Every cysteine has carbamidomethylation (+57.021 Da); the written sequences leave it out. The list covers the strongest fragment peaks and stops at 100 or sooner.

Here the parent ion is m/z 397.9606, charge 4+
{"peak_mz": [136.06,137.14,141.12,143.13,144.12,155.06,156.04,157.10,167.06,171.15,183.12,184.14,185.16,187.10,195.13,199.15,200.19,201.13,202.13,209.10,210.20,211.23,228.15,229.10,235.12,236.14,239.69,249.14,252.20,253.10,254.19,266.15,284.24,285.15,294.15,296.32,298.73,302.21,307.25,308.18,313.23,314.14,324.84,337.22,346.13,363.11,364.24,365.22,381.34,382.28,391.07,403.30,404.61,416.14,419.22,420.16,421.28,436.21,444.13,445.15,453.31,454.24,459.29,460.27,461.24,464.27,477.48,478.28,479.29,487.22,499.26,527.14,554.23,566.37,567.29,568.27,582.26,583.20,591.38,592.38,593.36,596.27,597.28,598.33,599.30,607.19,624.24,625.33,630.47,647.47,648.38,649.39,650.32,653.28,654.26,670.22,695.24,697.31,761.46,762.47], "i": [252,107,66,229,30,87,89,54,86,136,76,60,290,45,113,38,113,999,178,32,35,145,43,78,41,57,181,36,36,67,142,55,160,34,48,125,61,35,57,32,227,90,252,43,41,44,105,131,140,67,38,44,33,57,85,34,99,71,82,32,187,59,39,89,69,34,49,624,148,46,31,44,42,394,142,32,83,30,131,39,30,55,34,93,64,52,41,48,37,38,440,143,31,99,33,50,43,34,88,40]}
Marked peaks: 185.16 is y1 | 284.24 is y2 | 421.28 is y3 | 211.23 is y3^2+ | 478.28 is y4 | 591.38 is y5 | 296.32 is y5^2+ | 648.38 is y6 | 324.84 is y6^2+ | 761.46 is y7 | 381.34 is y7^2+ | 365.22 is b6^2+ | 653.28 is b12^2+ | 460.27 is y4-H2O | 136.06 is immonium Y | 479.29 is y4 iso1 | 592.38 is y5 iso1 | 649.39 is y6 iso1 | 762.47 is y7 iso1
Sequence: NQDHYAVLGLGHVR[+10.0083]
Confidence: 0.99
Modifications: a heavy SILAC label on R14; Molecular formula: C63[13C]6H107N19[15N]4O20; Calculated monoisotopic mass: 1587.8145 Da; Mass error: -0.8 ppm; Backbone bonds with an ion: 8 of 13; Protein: DnaJ homolog subfamily C member 2 (DNAJC2, Q99543); Taxon: Homo sapiens; Observed mass: 1587.813 Da; Order not shown by the fragments: N1-A6

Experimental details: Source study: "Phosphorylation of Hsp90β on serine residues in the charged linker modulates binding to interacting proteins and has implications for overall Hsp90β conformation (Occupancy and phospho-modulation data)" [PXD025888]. Biological source: Homo sapiens. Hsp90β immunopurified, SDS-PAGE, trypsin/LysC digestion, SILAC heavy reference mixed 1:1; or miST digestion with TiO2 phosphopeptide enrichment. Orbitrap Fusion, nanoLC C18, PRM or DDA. What were the spectra measured on? Orbitrap Fusion. Fragment tolerance: 0.5 m/z.